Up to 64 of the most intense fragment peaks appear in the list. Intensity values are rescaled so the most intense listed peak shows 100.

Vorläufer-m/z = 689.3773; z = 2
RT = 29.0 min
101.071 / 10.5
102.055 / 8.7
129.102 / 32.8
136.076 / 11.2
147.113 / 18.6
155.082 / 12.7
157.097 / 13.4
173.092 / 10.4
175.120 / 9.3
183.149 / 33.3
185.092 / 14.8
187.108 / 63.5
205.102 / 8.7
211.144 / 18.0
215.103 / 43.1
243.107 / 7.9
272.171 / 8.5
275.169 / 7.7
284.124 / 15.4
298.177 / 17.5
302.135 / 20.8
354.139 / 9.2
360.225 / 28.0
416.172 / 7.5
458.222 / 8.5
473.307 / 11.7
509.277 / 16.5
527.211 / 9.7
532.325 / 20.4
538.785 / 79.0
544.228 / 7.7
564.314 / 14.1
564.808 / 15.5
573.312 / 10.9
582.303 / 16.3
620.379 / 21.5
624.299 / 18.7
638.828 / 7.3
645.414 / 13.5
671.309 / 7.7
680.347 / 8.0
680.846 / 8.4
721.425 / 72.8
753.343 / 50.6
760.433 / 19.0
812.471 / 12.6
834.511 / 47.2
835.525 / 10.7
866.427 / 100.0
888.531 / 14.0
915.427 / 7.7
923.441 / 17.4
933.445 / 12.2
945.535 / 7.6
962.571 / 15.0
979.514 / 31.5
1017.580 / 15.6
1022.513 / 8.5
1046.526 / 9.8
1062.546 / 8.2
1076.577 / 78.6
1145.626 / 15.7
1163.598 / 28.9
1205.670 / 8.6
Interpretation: ATENQITFIGGVK, probability 0.99
Species: Cellulophaga lytica
Annotation:
721.43,y(7)
834.51,y(8)
129.10,y(1)-H2O
360.23,y(4)
620.38,y(6)
302.14,b(3)
147.11,y(1)
284.12,b(3)-H2O
962.57,y(9)
155.08,b(2)-H2O
473.31,y(5)
101.07,Imm-Q
173.09,b(2)
527.21,b(5)-NH3
102.06,Imm-E
1205.67,y(11)
544.23,b(5)
945.54,y(9)-NH3
416.17,b(4)
Likely also present: DVSPIIEDYAQK [z=2] - b(2) 215.10, y(2) 275.17, y(5) 624.30, y(6) 753.34, y(7) 866.43, y(8) 979.51, y(10) 1163.60

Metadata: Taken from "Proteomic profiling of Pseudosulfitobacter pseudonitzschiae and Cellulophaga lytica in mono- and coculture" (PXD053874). Organisms in this study: Cellulophaga lytica and Pseudosulfitobacter pseudonitzschiae. Recorded for this sample: material: cells from agar colonies; medium: RMAR agar (1.2% agar). Proteins were proteolysed with trypsin. Run on Orbitrap Exploris 480, fragmented with HCD.